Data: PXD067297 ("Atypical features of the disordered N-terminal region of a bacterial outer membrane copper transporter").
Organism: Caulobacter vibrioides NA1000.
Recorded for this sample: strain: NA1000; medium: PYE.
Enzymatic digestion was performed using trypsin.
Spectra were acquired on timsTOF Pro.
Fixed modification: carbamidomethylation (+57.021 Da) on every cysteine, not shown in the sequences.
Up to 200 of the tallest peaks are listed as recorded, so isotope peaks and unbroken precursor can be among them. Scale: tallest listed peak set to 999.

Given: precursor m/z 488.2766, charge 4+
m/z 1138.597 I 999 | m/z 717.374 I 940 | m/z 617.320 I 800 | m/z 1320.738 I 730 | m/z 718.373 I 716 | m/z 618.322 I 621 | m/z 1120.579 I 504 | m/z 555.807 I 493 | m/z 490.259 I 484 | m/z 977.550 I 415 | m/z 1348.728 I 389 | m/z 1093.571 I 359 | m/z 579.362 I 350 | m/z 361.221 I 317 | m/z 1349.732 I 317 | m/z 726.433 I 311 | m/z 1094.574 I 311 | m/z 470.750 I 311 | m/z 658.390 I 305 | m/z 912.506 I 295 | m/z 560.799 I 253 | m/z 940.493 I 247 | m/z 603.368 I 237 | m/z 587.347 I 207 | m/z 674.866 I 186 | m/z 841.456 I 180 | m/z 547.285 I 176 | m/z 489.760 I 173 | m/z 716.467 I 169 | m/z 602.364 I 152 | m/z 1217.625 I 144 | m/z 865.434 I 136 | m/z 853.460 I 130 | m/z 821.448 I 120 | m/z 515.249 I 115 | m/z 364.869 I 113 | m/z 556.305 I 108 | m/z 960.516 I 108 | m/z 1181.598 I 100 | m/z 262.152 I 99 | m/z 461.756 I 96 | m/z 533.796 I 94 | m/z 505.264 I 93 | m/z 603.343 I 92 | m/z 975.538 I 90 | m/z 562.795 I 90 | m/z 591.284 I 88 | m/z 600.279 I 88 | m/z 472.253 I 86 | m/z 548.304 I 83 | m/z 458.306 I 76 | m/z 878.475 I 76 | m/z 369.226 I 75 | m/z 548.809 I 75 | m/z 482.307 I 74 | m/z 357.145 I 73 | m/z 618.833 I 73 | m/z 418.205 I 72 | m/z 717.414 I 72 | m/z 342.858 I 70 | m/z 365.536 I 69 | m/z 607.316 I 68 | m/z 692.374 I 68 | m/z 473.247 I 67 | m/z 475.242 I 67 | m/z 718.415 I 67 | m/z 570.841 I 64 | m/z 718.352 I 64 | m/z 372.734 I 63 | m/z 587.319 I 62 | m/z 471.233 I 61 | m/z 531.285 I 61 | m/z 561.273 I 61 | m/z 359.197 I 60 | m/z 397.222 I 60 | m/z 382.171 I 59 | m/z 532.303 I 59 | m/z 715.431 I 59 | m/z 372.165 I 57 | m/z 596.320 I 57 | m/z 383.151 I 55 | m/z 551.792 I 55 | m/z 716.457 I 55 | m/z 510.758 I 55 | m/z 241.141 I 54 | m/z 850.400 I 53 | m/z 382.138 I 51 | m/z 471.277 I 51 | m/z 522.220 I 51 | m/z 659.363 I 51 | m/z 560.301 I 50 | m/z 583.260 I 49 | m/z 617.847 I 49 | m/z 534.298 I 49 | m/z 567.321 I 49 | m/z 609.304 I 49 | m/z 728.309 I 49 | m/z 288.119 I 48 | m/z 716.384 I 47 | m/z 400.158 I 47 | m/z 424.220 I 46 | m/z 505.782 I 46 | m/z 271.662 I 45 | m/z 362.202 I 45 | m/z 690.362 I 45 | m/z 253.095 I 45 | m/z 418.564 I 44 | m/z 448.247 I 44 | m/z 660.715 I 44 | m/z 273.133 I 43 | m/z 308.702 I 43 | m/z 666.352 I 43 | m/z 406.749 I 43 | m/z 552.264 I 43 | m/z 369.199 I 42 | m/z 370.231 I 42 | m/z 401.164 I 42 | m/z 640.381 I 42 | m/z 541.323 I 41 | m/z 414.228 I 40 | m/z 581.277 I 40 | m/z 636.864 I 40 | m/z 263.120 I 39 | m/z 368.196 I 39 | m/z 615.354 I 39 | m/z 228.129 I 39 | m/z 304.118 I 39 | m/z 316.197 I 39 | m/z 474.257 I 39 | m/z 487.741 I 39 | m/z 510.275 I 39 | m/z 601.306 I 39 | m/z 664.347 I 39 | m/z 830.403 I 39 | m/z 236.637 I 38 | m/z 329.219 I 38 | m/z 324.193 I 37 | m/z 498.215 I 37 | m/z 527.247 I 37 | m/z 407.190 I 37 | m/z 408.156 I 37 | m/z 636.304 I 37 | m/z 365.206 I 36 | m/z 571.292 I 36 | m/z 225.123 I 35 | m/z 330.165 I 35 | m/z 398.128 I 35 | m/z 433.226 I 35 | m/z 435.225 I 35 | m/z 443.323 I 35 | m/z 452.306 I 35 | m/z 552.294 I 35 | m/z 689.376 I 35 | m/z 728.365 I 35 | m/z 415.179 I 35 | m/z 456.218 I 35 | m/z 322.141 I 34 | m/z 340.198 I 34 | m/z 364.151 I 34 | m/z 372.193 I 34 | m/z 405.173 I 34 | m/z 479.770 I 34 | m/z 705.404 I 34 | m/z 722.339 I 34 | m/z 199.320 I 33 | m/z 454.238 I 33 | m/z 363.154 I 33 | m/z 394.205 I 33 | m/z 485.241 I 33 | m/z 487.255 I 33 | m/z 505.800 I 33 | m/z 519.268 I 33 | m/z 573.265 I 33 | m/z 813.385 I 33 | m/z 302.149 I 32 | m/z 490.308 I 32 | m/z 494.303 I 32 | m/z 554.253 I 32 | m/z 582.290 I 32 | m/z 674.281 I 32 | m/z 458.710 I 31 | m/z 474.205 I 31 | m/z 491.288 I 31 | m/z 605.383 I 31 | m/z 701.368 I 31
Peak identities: 262.15 is y(2) +SR, 361.22 is y(3) +V, 602.36 is y(5) +IQ, 715.43 is y(6) +L, 406.75 is y(7)^2 +P, 505.80 is y(9)^2 +PT, 541.32 is b(4), 853.46 is b(7) +PTN, 940.49 is b(8) +S, 470.75 is b(8)^2, 519.27 is b(9)^2 +P, 1138.60 is b(10) +T, 1348.73 is b(12) +PL, 674.87 is b(12)^2, 472.25 is y(4)-17, 510.28 is b(9)-18^2, 510.76 is b(9)-17^2, 1120.58 is b(10)-18, 560.80 is b(10)-18^2, 1217.63 is b(11)-18, 666.35 is b(12)-17^2, 1320.74 is a(12), 975.54 is parent^2, 1349.73 is b(12)+i
Match: IRRDPTNSPTPLIQVSR
Confidence: 90%
Molecular formula: C83H144N28O26
Error: -1.7 ppm
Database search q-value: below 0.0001
Species: Caulobacter vibrioides
Neutral mass: 1949.077 Da
Residues the ladder does not order: I1-D4, P5-N7, I13-Q14, S16-R17